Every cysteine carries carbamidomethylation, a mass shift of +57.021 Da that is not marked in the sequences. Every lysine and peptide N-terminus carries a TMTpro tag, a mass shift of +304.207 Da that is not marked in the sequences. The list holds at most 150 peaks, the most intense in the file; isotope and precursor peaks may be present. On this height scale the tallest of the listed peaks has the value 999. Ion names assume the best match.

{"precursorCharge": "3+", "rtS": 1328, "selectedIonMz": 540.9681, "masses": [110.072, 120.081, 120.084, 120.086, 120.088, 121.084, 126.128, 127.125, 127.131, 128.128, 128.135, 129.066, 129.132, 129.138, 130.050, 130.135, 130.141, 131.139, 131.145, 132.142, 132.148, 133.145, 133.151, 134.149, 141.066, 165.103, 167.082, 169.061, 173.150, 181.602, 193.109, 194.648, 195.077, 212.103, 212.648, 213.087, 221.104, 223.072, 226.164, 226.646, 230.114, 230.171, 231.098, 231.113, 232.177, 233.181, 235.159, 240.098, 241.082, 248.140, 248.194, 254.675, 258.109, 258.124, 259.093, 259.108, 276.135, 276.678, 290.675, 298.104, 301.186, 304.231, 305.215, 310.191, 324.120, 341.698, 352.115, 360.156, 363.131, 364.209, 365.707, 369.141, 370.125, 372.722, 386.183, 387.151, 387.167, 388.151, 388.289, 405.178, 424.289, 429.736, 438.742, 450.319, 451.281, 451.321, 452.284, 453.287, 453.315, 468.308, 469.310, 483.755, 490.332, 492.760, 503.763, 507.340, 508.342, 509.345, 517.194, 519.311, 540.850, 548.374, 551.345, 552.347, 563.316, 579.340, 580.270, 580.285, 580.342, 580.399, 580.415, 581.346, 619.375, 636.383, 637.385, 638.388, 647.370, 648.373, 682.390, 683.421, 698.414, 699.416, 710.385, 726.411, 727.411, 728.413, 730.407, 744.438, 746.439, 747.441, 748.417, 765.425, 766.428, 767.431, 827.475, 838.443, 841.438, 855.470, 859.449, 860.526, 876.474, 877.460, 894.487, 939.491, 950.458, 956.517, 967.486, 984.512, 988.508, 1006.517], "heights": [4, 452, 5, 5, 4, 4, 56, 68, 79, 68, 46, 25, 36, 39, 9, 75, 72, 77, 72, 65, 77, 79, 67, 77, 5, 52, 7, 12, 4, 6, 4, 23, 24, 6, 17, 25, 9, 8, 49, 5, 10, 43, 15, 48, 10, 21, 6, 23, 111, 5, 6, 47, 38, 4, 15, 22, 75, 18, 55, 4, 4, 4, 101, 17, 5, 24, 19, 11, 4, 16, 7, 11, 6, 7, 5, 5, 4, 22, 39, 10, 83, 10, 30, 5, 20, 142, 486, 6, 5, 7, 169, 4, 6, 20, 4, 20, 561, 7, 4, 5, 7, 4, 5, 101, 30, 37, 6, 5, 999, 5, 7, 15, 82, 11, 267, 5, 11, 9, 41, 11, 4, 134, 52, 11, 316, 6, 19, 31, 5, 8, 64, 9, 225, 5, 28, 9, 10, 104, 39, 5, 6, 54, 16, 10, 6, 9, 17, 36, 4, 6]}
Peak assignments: y1 +K at 451.321, y1(2+) at 226.164, y2 +G at 508.342, y2(2+) at 254.675, y3 +E at 637.385, y4 +E at 766.428, y5 +Q at 894.487, b1 +F at 452.284, b2 +Q at 580.342, b3 +F at 727.411, b4 +Q at 855.470, b5 +E at 984.512, y2-H2O at 490.332, y3-H2O at 619.375, y3-H2O(2+) at 310.191, y4-H2O at 748.417, y5-H2O at 876.474, y5-NH3 at 877.460, y5-H2O(2+) at 438.742, b2-NH3 at 563.316, b3-NH3 at 710.385, b4-NH3 at 838.443, b5-NH3 at 967.486, a1 at 424.289, a2 at 552.347, a3 at 699.416, a4 at 827.475, a5 at 956.517, int QE-CO at 230.114, int EE-CO at 231.098, int QE-H2O at 240.098, int EE-H2O at 241.082, int QF-CO at 248.140, int QE at 258.109, int EE at 259.093, int QF at 276.135, int QEE-H2O at 369.141, int QEE at 387.151, int FQE-H2O at 387.167, int FQE at 405.178, F immonium at 120.081, whole tag at 305.215, tag reporter at 126.128, tag reporter at 127.125, tag reporter at 127.131, tag reporter at 128.128, tag reporter at 128.135, tag reporter at 129.132, tag reporter at 129.138, tag reporter at 130.135, tag reporter at 130.141, tag reporter at 131.139, tag reporter at 131.145, tag reporter at 132.142, tag reporter at 132.148, tag reporter at 133.145, tag reporter at 133.151, tag reporter at 134.149, b1+i at 453.287, y2+i at 509.345, b2+i at 581.346, y3+i at 638.388, b3+i at 728.413, y4+i at 767.431
Best match: FQFQEEGK, 99%
Elemental formula: C62[13C]14H115N13[15N]4O21
Theoretical neutral mass: 1619.8805 Da
Mass error: +1.2 ppm
Backbone bonds with an ion: 7 of 7
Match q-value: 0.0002
Protein match: Actin-related protein 2/3 complex subunit 2 (Arpc2, Q9CVB6)
Organism: Mus musculus
Termini: one end was not made by the enzyme
Order not fixed by the main ion series: none

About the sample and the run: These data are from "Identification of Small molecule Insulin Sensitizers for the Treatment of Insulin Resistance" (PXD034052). Species sampled: Mus musculus. Sample details: multiplex: pooled TMTpro-16plex channels of mixed experimental conditions. The proteins had been digested by trypsin. MS2 spectra: HCD, acquired on Orbitrap Eclipse.